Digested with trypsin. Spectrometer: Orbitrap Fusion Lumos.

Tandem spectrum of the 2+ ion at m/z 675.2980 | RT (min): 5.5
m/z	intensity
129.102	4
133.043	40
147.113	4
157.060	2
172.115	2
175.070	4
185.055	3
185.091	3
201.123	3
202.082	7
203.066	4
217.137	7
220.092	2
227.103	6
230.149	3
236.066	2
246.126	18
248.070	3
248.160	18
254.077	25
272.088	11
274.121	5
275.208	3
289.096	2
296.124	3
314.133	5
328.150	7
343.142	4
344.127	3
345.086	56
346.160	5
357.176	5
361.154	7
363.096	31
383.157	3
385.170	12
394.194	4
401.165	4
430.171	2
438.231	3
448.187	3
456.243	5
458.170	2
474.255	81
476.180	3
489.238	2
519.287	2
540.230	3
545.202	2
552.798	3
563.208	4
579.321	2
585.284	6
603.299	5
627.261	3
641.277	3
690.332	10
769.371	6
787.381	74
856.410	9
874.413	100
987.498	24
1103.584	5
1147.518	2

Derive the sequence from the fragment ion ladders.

Converting the precursor at m/z 675.2980 (2+) to neutral mass gives 1348.581 Da.

y ladder as read from the C-terminus, with water plus a proton (19.018) as the base:
y1 147.113: +128.095 = K
y2 248.160: +101.047 = T
y4 474.255: +226.095 = perhaps E + P (order unknown)
y5 603.299: +129.044 = E
y6 690.332: +87.033 = S
y7 787.381: +97.049 = P
y8 874.413: +87.032 = S
y9 987.498: +113.085 = L/I
y10 1147.518: +160.020 = C(+57.02)
From the final y ion to the full peptide (MH+): 202.07 = perhaps A + M, or D + S (order unknown)

From the N-terminus, the b series, with one proton (1.007) as its origin:
b2 203.066: +202.059 = perhaps A + M, or D + S (order unknown)
b3 363.096: +160.030 = C(+57.02)
b4 476.180: +113.084 = L/I
b5 563.208: +87.028 = S

From these steps alone: [202.059 Da]C[+57.0215]LSPSE[226.095 Da]TK. I and L are not distinguished.

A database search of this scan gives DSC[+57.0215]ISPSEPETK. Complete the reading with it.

202.059 = DS (calculated 202.059)
226.095 = PE (calculated 226.095)
Whole peptide: calculated 1348.582 Da, measured 1348.581.

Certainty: very high, 99%
Peak assignments: 147.113: y1, 248.160: y2, 474.255: y4, 603.299: y5, 690.332: y6, 787.381: y7, 394.194: y7++, 874.413: y8, 987.498: y9, 1147.518: y10, 203.066: b2, 363.096: b3, 476.180: b4, 563.208: b5, 129.102: y1-H2O, 230.149: y2-H2O, 456.243: y4-H2O, 585.284: y5-H2O, 769.371: y7-H2O, 856.410: y8-H2O, 185.055: b2-H2O, 345.086: b3-H2O, 458.170: b4-H2O, 545.202: b5-H2O, 175.070: a2, 448.187: a4, 185.091: internal SP, 201.123: internal IS, 227.103: internal EP, 246.126: internal C[+57.0215]I-CO, 248.070: internal SC[+57.0215], 274.121: internal C[+57.0215]I, 296.124: internal PSE-H2O, 314.133: internal PSE, 328.150: internal PET, 343.142: internal SC[+57.0215]I-H2O, 361.154: internal SC[+57.0215]I, 401.165: internal SPSE, 540.230: internal PSEPE, 641.277: internal PSEPET, 133.043: C(cam) immonium